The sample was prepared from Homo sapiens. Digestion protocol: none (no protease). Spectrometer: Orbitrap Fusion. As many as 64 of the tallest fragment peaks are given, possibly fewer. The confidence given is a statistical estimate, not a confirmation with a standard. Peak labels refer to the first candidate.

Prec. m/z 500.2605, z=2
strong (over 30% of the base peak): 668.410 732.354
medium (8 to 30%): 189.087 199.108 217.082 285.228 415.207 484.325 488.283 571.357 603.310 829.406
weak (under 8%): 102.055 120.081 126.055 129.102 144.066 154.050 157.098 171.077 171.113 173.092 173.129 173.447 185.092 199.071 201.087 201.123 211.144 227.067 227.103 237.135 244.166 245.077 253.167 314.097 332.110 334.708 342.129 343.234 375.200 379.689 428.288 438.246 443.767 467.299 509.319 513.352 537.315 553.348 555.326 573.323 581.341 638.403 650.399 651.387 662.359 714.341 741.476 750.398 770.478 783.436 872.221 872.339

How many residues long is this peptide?
A total of 9 residues.

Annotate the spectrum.
484.325  y4+
571.357  y5+ +S
668.410  y6+ +P
334.708  y6++
783.436  y7+ +D
217.082  b2+ +SE
332.110  b3+ +D
467.299  y4-NH3+
553.348  y5-H2O+
650.399  y6-H2O+
651.387  y6-NH3+
199.071  b2-H2O+
314.097  b3-H2O+
189.087  a2+
157.098  internal-PS-CO
185.092  internal-PS
227.067  internal-ED-H2O
245.077  internal-ED
342.129  internal-EDP
438.246  internal-PSPR
537.315  internal-PSPRV
102.055  Imm-E

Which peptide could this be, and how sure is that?
* SEDPSPRVI 0.99

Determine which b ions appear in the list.
b2 and b3.